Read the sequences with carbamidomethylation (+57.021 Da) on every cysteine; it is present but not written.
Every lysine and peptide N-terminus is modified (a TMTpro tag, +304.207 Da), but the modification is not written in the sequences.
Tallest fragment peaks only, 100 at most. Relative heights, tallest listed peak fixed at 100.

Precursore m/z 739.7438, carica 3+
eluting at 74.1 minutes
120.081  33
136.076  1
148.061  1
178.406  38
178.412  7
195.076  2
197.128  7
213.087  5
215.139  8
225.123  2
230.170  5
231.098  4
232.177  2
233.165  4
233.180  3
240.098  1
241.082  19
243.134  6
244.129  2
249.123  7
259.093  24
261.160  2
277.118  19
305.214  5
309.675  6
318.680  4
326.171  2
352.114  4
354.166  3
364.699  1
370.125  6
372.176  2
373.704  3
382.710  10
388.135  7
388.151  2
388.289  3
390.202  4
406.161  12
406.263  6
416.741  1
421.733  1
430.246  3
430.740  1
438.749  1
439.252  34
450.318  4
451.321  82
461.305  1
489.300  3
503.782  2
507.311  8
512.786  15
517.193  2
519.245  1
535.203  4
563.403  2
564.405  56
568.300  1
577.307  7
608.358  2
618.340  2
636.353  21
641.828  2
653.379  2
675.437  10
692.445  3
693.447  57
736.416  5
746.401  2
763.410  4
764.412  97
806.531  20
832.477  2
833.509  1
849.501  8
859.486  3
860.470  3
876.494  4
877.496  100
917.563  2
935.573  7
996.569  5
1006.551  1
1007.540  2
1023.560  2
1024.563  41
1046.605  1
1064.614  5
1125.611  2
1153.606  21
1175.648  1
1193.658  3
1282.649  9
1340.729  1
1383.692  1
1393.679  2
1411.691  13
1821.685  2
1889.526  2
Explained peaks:
120.081 imm. F
213.087 TE-H2O internal
215.139 EI-CO internal
225.123 EI-H2O internal
231.098 TE internal
233.165 LF-CO internal
241.082 EE-H2O internal
243.134 EI internal
249.123 FE-CO internal
259.093 EE internal
261.160 LF internal
277.118 FE internal
305.214 tag ion
354.166 EEI-H2O internal
370.125 EEE-H2O internal
372.176 EEI internal
388.135 EEE internal
388.151 FEE-H2O internal
390.202 LFE internal
406.161 FEE internal
406.263 b1
451.321 y1
489.300 b2-H2O
507.311 b2
519.245 LFEE internal
535.203 FEEE internal
564.405 y2
608.358 a3
618.340 b3-H2O
636.353 b3
675.437 y3-H2O
693.447 y3
736.416 a4
746.401 b4-H2O
764.412 b4
806.531 y4
849.501 a5
859.486 b5-H2O
860.470 b5-NH3
877.496 b5
917.563 y5-H2O
935.573 y5
996.569 a6
1006.551 b6-H2O
1007.540 b6-NH3
1024.563 b6
1046.605 y6-H2O
1064.614 y6
1125.611 a7
1153.606 b7
1175.648 y7-H2O
1193.658 y7
1282.649 b8
1340.729 y8
1383.692 a9
1393.679 b9-H2O
1411.691 b9
Ranking: {"TTEQLFEEEIELK": "high"}
Monoisotopic mass: 2216.2073 Da
Explained intensity: 79%
Protein: G patch domain-containing protein 3 (GPATCH3, Q96I76)
Organism: Homo sapiens
Order not fixed by the main ion series: none

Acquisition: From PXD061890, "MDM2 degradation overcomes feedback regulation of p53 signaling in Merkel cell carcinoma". Sample from Homo sapiens. Proteolytic enzyme: trypsin. Recorded with HCD fragmentation (instrument: Orbitrap Fusion Lumos).